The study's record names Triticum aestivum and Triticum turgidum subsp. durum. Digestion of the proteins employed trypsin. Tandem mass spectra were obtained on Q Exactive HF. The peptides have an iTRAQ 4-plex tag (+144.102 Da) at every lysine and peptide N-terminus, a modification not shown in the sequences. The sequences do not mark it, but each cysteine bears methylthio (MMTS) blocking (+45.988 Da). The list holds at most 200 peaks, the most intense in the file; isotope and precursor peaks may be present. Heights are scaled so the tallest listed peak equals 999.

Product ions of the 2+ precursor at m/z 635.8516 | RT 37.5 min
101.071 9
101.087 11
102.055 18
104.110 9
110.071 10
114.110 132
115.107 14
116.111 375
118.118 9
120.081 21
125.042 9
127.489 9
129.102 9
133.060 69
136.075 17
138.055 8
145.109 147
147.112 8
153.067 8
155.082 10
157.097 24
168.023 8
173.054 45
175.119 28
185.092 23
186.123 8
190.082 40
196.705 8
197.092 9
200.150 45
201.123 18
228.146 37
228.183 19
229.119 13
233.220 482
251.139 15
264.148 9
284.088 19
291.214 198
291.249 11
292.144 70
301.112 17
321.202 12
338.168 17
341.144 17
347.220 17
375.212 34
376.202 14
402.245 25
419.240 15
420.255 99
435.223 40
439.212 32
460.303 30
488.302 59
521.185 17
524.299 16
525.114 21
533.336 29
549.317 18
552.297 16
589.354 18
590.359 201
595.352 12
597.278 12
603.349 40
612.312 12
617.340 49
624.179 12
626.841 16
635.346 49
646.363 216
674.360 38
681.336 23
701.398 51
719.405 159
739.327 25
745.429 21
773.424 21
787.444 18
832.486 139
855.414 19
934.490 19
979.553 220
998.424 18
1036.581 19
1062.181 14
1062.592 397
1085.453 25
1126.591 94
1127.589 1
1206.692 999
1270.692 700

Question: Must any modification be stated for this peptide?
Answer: Yes. On the peptide: oxidation on M1.

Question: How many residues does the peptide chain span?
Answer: It has 8 residues.

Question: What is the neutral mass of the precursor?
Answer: 1269.689 Da, where the mass equals 2 times (m/z − 1.00728).

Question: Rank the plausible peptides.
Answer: M(+15.99)FLEGLEK
P(correct): 99%

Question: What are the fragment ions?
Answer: Imm-E = 102.06, reporter = 114.11, reporter = 115.11, reporter = 116.11, Imm-F = 120.08, tag ion = 145.11, a1 = 264.15, y1 = 291.21, b1 = 292.14, b2-CH4SO = 375.21, y2-H2O = 402.25, y2 = 420.26, b2 = 439.21, a3 = 524.30, y3 = 533.34, b3 = 552.30, y4 = 590.36, b4-CH4SO = 617.34, parent-H2O++ = 626.84, b5-CH4SO = 674.36, b4 = 681.34, y5-H2O = 701.40, y5 = 719.41, b6-CH4SO = 787.44, y6 = 832.49, y7 = 979.55, parent = 1270.69

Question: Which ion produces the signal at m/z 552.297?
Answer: m/z: 552.297 | Ion: b3 | Description: the first 3 residues (MFL), charge 1+